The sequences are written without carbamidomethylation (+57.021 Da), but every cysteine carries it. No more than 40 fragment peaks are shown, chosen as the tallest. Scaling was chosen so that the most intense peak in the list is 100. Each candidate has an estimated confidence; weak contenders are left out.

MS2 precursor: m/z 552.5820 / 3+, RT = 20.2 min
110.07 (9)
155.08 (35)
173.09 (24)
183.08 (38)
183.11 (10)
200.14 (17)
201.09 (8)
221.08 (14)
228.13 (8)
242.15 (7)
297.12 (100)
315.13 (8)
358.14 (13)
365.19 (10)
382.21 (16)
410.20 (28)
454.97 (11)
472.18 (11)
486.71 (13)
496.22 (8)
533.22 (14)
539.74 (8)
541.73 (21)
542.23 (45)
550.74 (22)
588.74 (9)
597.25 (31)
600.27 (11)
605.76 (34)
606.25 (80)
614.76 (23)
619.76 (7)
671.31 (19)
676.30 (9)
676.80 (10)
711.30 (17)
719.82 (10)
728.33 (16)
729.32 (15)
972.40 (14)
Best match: EANLQQNEEKNHSD
Conf.: almost certain
Chemical formula: C65H102N22O29
Monoisotopic mass: 1654.7183 Da
Protein: Serine/threonine-protein phosphatase 4 regulatory subunit 2 (PPP4R2, Q9NY27)
Position in protein: 201-214
Organism: Homo sapiens
Residues the ladder does not order: E1-A2, N7-E8, S13-D14
Assignments: 221.08 y2, 358.14 y3, 472.18 y4, 600.27 y5, 729.32 y6, 972.40 y8, 486.71 y8++, 550.74 y9++, 614.76 y10++, 671.31 y11++, 728.33 y12++, 201.09 b2, 315.13 b3, 711.30 y6-H2O, 541.73 y9-H2O++, 542.23 y9-NH3++, 605.76 y10-H2O++, 606.25 y10-NH3++, 719.82 y12-NH3++, 183.08 b2-H2O, 297.12 b3-H2O, 410.20 b4-H2O, 173.09 a2, 200.14 int. NL-CO, 228.13 int. NL, 242.15 int. LQ, 110.07 Imm-H

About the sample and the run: The biological material was derived from Homo sapiens. Peptides were fragmented with HCD.